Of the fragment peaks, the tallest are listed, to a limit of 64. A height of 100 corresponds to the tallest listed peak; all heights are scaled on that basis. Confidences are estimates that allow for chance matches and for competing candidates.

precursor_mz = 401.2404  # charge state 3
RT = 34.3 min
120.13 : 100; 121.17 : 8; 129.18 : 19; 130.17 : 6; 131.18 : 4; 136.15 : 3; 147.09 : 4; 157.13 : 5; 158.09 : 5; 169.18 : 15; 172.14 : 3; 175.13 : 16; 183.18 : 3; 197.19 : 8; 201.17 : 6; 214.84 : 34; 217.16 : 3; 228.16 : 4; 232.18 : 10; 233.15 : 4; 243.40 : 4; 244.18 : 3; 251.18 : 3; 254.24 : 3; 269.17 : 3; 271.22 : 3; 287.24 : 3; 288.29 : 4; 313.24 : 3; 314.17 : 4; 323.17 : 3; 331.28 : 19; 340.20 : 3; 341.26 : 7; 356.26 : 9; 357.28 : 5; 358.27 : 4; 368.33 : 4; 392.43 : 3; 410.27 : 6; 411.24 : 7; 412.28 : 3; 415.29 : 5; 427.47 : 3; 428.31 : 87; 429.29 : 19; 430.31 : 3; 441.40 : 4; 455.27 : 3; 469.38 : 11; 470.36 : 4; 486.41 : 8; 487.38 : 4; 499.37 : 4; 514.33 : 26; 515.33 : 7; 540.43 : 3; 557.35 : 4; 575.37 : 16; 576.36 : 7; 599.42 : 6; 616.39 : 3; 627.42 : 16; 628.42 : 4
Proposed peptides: {"SAKAGVIFPVGR": "almost certain"}
Elemental formula: C55H92N16O14
Calculated mass: 1200.6979 Da
Precursor error: +1.2 ppm
Backbone bonds with an ion: 7 of 11
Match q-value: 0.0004
Measured neutral mass: 1200.699 Da
Residues the ladder does not order: S1-K3, A4-G5, V6-I7
What each peak is: 120.13 [immonium F], 428.31 [y(4)], 214.84 [y(4) 2+], 514.33 [b(6) or b(11) 2+], 429.29 [y(4) isotope], 331.28 [y(3)], 575.37 [y(5)], 175.13 [y(1)], 627.42 [b(7)], 232.18 [y(2)], 576.36 [y(5) isotope], 341.26 [b(4)-NH3], 415.29 [b(5)], 628.42 [b(7) isotope], 269.17 [b(3)-H2O], 340.20 [b(4)-H2O], 287.24 [b(3)]

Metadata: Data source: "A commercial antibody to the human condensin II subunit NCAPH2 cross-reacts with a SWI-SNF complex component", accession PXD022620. Sample origin: Homo sapiens. Sample details: extract: on-bead tryptic digest of immunoprecipitate; method: Orbitrap Fusion. Enzymatic digestion was performed using trypsin. Fragmentation mode: HCD. Fragment masses are of low resolution, good to about 0.5 m/z.